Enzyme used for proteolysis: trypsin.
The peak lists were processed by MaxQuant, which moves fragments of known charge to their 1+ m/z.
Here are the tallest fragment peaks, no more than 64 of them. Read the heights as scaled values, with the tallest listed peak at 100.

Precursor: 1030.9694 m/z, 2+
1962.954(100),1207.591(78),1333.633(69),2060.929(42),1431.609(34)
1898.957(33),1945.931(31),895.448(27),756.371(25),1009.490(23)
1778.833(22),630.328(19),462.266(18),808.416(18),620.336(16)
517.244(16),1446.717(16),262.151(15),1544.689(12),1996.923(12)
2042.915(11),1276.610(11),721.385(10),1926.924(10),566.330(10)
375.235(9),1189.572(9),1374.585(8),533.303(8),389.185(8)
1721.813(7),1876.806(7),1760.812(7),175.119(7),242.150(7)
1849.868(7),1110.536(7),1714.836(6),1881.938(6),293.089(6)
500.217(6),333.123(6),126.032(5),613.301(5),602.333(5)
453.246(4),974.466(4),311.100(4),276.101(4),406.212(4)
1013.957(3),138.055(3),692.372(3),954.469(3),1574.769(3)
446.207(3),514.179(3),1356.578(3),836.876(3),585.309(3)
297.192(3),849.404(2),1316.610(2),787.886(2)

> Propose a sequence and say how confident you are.
LAGM[Oxidation]QLGS[Phospho]PTNSSTSASLSR
Reliability: high, 99%

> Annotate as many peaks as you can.
  175.119 y1
  242.150 b3
  262.151 y2
  276.101 M[Oxidation]Q internal
  333.123 GM[Oxidation]Q internal
  375.235 y3
  389.185 b4
  446.207 GM[Oxidation]QL internal
  453.246 b5-CH4SO
  462.266 y4
  500.217 b5-NH3
  517.244 b5
  533.303 y5
  566.330 b6-CH4SO
  602.333 a6
  613.301 b6-NH3
  620.336 y6
  630.328 b6
  721.385 y7
  756.371 b8-H3PO4
  787.886 y16-H3PO4 2+
  808.416 y8
  836.876 y16 2+
  895.448 y9
  954.469 b10-H3PO4
  1009.490 y10
  1110.536 y11
  1189.572 y12-H2O
  1207.591 y12
  1276.610 y13-H3PO4
  1333.633 y14-H3PO4
  1356.578 y13-H2O
  1374.585 y13
  1431.609 y14
  1446.717 y15-H3PO4
  1544.689 y15
  1574.769 y16-H3PO4
  1721.813 y17-H3PO4
  1778.833 y18-H3PO4
  1849.868 y19-H3PO4
  1876.806 y18
  2060.929 prec